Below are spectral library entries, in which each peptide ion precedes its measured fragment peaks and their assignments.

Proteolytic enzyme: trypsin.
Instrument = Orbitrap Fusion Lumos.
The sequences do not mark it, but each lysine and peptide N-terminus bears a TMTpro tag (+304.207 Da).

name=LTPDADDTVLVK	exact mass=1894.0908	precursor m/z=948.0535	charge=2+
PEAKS
200.959 0.07, 226.812 0.42, 226.828 1.00, 242.482 0.06, 243.388 0.08, 259.133 0.06, 259.278 0.07, 305.215 0.23 tag ion
390.304 0.29 a1, 399.151 0.13 int. PDAD, 418.299 0.83 b1, 451.321 0.84 y1, 475.321 0.12, 477.015 0.09, 491.351 0.09 a2, 501.333 0.08 b2-H2O
519.347 0.80 b2, 550.389 0.38 y2, 569.031 0.07, 650.168 0.08, 663.473 0.44 y3, 731.424 0.24 b4, 745.323 0.10, 762.545 0.09 y4
776.312 0.07, 803.469 0.07, 828.381 0.08, 863.587 0.18 y5, 889.878 0.08, 893.865 0.07, 939.542 0.16 p-NH3^2+, 978.615 0.11 y6
979.622 0.13 y6 isotope, 994.402 0.08, 1017.032 0.08, 1032.512 0.20 b7, 1116.554 0.07, 1133.564 0.15 b8, 1155.974 0.07, 1165.682 0.20
1232.630 0.12 b9, 1233.634 0.21, 1345.712 0.09 b10, 1346.715 0.25, 1376.758 0.21 y10, 1377.771 0.44, 1444.776 0.08 b11, 1445.785 0.31
1478.811 0.13, 1734.966 0.30, 1736.963 0.38, 1740.976 0.44, 1744.847 0.09, 1806.488 0.08
ID confidence: 99%

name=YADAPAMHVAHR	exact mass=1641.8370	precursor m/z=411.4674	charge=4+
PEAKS
110.071 0.25 immonium H, 136.076 0.17 immonium Y, 141.102 0.18 int. AP-CO, 169.097 0.32 int. AP, 175.119 0.30 y1, 209.103 0.04 int. AH, 209.139 0.06 int. HV-CO, 220.645 0.09
226.814 0.07, 226.831 0.05, 237.134 0.06 int. HV, 241.112 0.05 int. MH-CO, 269.107 0.11 int. MH, 284.124 0.04 int. DAP, 295.151 0.06 y2-NH3, 305.214 0.31 tag ion
310.175 0.45 y5^2+, 312.177 0.15 y2, 340.144 0.13 int. AMH, 346.745 0.11, 347.246 0.12, 375.695 0.24 y6^2+, 383.215 0.60 y3, 440.283 0.35 a1
459.739 0.58 y8^2+, 468.278 1.00 b1, 482.283 0.66 y4, 506.288 0.04, 510.249 0.03, 511.319 0.05 a2, 536.264 0.05 int. PAMHV, 539.315 0.39 b2
553.272 0.02, 574.312 0.02, 575.312 0.05, 593.321 0.04, 619.342 0.55 y5, 654.342 0.92 b3, 661.389 0.12, 664.397 0.05
665.402 0.08, 667.409 0.06, 721.361 0.02, 722.363 0.03, 725.380 0.05 b4, 733.358 0.03 y6-NH3, 744.365 0.02, 745.368 0.03
750.382 0.28 y6, 804.395 0.03 y7-NH3, 821.419 0.28 y7, 918.470 0.08 y8
ID confidence: 99%